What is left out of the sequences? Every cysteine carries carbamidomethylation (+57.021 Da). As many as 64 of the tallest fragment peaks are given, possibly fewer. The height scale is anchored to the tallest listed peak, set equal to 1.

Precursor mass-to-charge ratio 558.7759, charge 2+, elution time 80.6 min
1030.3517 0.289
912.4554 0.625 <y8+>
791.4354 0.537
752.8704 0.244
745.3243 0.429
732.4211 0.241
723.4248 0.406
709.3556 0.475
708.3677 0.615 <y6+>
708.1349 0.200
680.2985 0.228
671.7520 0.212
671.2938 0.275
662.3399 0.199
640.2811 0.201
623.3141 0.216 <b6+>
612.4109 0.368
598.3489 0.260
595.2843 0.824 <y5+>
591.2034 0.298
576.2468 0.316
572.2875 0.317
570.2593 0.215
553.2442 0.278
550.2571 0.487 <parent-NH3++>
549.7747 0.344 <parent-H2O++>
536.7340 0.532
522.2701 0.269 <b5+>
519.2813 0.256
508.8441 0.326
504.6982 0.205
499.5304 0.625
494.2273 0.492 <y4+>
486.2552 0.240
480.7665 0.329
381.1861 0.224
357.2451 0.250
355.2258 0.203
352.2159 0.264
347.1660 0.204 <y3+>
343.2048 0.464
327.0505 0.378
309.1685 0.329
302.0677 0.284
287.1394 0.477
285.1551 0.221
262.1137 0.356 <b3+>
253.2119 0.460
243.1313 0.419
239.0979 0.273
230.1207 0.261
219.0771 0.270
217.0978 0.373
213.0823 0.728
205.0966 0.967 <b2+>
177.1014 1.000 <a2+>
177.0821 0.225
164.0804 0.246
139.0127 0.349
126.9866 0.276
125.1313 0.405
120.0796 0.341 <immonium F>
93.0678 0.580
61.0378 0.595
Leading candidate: GFGFITFGDR [confident, 99%]
Mods: none
Precursor mass error: -2.5 ppm
Bond coverage: 6 of 9
Protein match: Glycine-rich RNA-binding, abscisic acid-inducible protein (L484_017027, W9RWS5)
Protein positions: 49-58
Order not fixed by the main ion series: G1-F2, G8-R10

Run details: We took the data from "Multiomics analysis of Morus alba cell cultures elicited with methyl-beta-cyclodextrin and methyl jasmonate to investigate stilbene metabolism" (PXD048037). The origin of the sample is Morus alba. Recorded for this sample: material: suspension culture cells; extract: total protein, phenol extraction, tryptic digest. Digested with trypsin. Fragmentation was carried out by CID, with 6550 iFunnel Q-TOF LC/MS as the instrument.